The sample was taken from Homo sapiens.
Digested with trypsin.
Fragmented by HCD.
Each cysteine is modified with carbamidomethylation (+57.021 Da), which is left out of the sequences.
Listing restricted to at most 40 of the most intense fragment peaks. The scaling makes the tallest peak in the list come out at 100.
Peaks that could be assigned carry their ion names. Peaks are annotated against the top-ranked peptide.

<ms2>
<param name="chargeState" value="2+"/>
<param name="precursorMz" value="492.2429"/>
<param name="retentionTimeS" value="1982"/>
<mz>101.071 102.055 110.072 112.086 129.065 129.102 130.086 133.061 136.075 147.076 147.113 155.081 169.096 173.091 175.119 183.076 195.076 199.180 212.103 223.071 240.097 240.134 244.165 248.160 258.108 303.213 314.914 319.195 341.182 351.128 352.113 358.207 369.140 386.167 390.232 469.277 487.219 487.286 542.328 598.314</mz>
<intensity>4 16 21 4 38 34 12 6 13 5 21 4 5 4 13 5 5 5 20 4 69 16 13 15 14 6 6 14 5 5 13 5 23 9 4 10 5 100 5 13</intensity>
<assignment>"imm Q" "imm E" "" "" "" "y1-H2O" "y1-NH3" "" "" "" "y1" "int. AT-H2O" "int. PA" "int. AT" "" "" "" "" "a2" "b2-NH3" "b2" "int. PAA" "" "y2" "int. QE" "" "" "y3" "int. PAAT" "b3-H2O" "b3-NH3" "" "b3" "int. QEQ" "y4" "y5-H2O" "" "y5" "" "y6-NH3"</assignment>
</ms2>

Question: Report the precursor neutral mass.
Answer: It comes to 982.471 Da, via (m/z − 1.00728) × 2.

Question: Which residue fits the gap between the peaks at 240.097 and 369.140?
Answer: Subtraction gives 129.043, which matches the residue mass of glutamate (E) (129.043).

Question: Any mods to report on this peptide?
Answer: Yes, the peptide is modified: cyclisation to pyroglutamate on the N-terminus.

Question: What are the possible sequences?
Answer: [Gln->pyro-Glu]-QQEQPAATK
Estimated probability: 0.99